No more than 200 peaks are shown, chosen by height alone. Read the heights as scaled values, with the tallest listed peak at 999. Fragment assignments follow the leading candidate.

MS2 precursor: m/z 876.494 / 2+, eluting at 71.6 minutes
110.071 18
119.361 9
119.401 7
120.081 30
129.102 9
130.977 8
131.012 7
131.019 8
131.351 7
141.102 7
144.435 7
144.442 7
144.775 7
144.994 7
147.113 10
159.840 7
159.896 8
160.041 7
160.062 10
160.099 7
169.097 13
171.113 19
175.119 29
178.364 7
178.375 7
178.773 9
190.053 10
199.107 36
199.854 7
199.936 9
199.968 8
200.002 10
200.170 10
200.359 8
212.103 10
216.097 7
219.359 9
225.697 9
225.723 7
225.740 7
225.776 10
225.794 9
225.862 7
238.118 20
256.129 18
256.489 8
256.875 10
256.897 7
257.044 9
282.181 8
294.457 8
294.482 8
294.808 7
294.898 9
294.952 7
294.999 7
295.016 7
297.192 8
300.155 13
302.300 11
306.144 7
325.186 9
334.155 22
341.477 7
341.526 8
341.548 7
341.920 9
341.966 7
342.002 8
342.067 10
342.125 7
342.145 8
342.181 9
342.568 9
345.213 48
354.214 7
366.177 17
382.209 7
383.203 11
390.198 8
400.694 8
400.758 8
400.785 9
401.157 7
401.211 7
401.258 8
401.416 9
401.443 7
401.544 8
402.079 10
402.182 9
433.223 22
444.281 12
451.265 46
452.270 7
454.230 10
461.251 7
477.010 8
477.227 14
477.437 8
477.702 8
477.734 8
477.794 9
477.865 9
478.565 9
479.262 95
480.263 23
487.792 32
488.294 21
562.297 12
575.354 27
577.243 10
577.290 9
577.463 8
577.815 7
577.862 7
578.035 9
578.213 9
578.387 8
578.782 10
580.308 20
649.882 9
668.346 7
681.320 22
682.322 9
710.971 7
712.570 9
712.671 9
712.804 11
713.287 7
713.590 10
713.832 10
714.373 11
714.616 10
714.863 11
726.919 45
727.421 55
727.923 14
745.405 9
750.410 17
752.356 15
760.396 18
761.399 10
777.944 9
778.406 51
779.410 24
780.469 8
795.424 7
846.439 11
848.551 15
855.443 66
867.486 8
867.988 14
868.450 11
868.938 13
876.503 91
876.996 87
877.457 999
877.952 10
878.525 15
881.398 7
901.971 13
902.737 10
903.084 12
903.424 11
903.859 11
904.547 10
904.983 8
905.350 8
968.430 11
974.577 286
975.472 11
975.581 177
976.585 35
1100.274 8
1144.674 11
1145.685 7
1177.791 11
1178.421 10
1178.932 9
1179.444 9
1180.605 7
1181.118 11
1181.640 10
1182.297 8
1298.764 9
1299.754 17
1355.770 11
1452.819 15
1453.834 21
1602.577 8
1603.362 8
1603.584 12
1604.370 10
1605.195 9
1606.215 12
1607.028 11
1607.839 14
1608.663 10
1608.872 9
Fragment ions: 175.119 is y1 +R, 780.469 is y8, 974.577 is y10 +PP, 487.792 is y10 2+, 1144.674 is y12 +GI, 1298.764 is y14 +PG, 649.882 is y14 2+, 1355.770 is y15 +G, 1452.819 is y16 +P, 726.919 is y16 2+, 199.107 is b2 +TP, 300.155 is b3 +T, 454.230 is b5 +PG, 778.406 is b9, 760.396 is b9-H2O, 171.113 is a2, 750.410 is a9, 867.486 is p-H2O 2+, 212.103 is GPG internal, 238.118 is TPG-H2O internal, 256.129 is TPG internal, 325.186 is PGGI internal, 366.177 is PGPGG internal, 479.262 is PGPGGI internal, 480.263 is PGPGGI internal M+1, 488.294 is y10 2+ M+1, 727.421 is y16 2+ M+1, 727.923 is y16 2+ M+2, 761.399 is b9-H2O M+1, 779.410 is b9 M+1, 867.988 is p-H2O 2+ M+1, 975.581 is y10 M+1, 976.585 is y10 M+2, 1145.685 is y12 M+1, 1453.834 is y16 M+1
Leading candidate: TPTPGPGGIPPPPVGGVVR
Confidence in the match: probable
Other possibilities: none close
PTMs: none | Formula: C80H130N22O22 | Matched intensity: 30% | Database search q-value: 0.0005 | Measured neutral mass: 1750.973 Da

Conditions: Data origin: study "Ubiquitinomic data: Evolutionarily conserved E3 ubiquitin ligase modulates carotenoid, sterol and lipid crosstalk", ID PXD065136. Species of origin: Phaffia rhodozyma. The sample: strain: CBS 6938; material: cells; time: 12 h culture; extract: K-ε-GG ubiquitin remnant peptide enrichment. Cleavage enzyme: trypsin. Peptides were fragmented with HCD and the spectra were recorded on Q Exactive HF-X.